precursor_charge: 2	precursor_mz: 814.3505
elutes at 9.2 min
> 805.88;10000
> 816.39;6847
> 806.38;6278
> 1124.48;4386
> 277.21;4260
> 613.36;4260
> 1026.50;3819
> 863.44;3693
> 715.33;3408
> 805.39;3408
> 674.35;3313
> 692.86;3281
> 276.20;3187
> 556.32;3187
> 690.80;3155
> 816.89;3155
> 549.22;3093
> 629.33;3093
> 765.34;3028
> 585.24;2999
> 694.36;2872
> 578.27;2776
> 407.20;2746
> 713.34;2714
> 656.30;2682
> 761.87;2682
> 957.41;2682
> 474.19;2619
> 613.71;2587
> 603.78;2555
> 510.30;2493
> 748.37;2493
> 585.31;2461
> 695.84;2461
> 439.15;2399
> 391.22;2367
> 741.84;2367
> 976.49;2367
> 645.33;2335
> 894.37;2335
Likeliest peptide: DENDKYEETIDEK
Assignment confidence: 99%
Molecular formula: C67H102N16O31
Calculated mass: 1626.6897 Da
Explained intensity: 26%
Backbone bonds with an ion: 7 of 12
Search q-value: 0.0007
Protein: Tricalbin-1 (TCB1, Q12466)
Organism: Saccharomyces cerevisiae
Observed mass: 1626.686 Da
Stretches of unproven order: D1-D4, E8-T9, E12-K13
Fragment matches: 276.20 (y2), 391.22 (y3), 863.44 (y7), 1026.50 (y8), 578.27 (y9^2), 474.19 (b4), 765.34 (b6), 894.37 (b7), 1124.48 (b9), 585.24 (b5-NH3), 805.39 (precursor-H2O^2)

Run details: Species sampled: Saccharomyces cerevisiae. The sample: strain: BY4741; material: isolated vacuoles; genotype: vps35 deletion; time: stationary phase. Proteins were cut into peptides with trypsin. Low-resolution MS/MS; allow 0.5 m/z on fragment masses.